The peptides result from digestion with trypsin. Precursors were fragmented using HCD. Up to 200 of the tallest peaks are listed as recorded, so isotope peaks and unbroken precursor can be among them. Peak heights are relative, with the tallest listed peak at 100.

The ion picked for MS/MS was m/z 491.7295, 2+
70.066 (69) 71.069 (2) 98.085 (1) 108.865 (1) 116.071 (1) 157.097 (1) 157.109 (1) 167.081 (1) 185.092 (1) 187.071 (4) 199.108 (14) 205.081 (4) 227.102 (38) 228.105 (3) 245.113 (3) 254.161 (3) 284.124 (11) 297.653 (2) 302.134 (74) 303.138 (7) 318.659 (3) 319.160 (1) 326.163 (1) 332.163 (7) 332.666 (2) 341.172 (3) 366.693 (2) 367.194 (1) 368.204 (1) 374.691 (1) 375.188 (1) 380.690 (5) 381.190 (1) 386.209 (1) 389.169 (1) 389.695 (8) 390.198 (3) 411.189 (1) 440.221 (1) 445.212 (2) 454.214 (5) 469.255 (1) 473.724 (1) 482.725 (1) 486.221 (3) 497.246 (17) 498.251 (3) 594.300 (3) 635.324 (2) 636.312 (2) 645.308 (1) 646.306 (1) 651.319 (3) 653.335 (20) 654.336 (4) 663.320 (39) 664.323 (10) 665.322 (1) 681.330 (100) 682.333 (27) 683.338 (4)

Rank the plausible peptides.
RPGGEPSPEG
Est. probability: 99%
Other contenders: none in contention

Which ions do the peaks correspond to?
imm. P 70.066
imm. P isotope 71.069
internal PS-CO 157.097
internal PS-H2O 167.081
internal PS 185.092
y2-H2O 187.071
internal EP-CO 199.108
y2 205.081
internal EP 227.102
internal EP isotope 228.105
b2 254.161
y3-H2O 284.124
b6 2+ 297.653
y3 302.134
y3 isotope 303.138
b7-H2O 2+ 332.163
b7-H2O 2+ isotope 332.666
b7 2+ 341.172
b4 368.204
b8-H2O 2+ 380.690
b8-H2O 2+ isotope 381.190
y4 389.169
b8 2+ 389.695
b8 2+ isotope 390.198
internal EPSP 411.189
b9-H2O 2+ 445.212
b9 2+ 454.214
a5 469.255
precursor-H2O 2+ 482.725
y5 486.221
b5 497.246
b5 isotope 498.251
b6 594.300
a7 653.335
a7 isotope 654.336
b7-H2O 663.320
b7-H2O isotope 664.323
b7-H2O 2nd isotope 665.322
b7 681.330
b7 isotope 682.333
b7 2nd isotope 683.338

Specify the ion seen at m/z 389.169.
m/z 389.169 is y4: the last 4 residues (SPEG), charge 1+.

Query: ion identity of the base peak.
The peak at m/z 681.330 is assigned to b7, which represents the first 7 residues (RPGGEPS), charge 1+.

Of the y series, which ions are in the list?
y2, y3, y4 and y5.